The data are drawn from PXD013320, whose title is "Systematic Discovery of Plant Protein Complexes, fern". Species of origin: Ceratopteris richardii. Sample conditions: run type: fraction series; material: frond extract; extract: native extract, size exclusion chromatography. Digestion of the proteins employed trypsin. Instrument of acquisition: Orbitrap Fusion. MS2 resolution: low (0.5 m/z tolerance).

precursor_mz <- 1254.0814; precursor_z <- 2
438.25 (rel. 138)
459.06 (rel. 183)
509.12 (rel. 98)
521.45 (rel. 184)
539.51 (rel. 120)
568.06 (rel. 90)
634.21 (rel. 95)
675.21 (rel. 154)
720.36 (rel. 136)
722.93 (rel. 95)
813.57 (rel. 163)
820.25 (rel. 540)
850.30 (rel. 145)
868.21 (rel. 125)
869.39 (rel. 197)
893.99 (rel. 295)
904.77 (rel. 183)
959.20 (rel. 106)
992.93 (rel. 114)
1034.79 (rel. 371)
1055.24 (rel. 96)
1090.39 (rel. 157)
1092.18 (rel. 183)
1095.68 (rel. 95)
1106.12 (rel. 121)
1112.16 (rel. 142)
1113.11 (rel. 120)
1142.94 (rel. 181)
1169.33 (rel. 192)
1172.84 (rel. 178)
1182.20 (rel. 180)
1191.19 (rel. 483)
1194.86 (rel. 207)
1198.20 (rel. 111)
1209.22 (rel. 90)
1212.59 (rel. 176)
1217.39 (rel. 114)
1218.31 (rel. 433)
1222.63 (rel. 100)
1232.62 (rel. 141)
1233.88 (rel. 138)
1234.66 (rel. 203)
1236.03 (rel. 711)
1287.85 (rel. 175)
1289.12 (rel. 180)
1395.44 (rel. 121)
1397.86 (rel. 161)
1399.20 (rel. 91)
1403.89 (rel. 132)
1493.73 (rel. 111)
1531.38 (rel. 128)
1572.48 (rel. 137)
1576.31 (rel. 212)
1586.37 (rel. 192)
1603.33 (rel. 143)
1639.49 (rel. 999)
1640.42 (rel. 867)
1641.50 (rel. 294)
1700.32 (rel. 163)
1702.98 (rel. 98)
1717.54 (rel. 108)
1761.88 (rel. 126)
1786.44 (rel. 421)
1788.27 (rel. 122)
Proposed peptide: VTEEDFFPFM(+15.99)GTGEANFLGGVAR - very likely
Backbone bonds with an ion: 6 of 22
Species: Ceratopteris richardii
Observed mass: 2506.148 Da
Annotation:
1639.49,y_16
1640.42,y_16 isotope
820.25,y_16 2+
1191.19,y_12
1786.44,y_17
893.99,y_17 2+
459.06,y_5 or b_4
1090.39,y_11
850.30,b_7-H2O
1603.33,b_14
1112.16,b_9
868.21,b_7
1395.44,y_14
1113.11,b_9 isotope